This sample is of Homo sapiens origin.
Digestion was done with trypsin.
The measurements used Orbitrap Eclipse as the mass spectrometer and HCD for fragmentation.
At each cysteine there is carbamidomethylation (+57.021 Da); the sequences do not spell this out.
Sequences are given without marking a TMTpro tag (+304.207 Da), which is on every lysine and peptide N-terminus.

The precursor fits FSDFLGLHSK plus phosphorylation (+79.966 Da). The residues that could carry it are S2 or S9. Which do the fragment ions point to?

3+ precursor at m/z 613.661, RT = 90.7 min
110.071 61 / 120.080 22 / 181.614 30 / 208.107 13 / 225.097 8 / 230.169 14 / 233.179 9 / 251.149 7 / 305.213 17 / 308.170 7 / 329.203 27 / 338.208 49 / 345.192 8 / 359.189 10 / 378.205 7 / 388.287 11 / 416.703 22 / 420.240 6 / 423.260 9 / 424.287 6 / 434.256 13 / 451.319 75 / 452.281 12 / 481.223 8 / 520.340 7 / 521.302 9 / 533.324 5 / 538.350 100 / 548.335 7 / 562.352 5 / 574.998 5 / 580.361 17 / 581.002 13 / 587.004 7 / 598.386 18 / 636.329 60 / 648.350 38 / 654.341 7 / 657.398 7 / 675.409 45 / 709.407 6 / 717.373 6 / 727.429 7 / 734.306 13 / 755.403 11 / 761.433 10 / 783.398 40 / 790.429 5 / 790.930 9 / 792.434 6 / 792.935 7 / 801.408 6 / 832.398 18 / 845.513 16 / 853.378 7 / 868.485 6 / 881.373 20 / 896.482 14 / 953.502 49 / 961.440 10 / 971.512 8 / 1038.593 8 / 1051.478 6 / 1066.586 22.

Agreement with y3++ at 338.208, y2 at 538.350 and y3 at 675.409 is found for S2 but not for S9. The location is S2: FS(+79.97)DFLGLHSK.

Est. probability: 0.99
Peak annotations: y2 538.35, y1 451.32, immonium H 110.07, b3-H3PO4 636.33, b6-H3PO4 953.50, y3++ 338.21, y3 675.41, b4-H3PO4 783.40, y3-H2O++ 329.20, b7-H3PO4 1066.59, immonium F 120.08, b4 881.37, cleaved tag 305.21, y5 845.51, b5-H3PO4 896.48, prec-H3PO4+++ 581.00, b3 734.31, b1 452.28, b2-H3PO4 521.30, y5++ 423.26, internal-HS 225.10, internal-GLH 308.17, y2-H2O 520.34, y3-H2O 657.40, a4 853.38, internal-LH 251.15, a1 424.29, b6 1051.48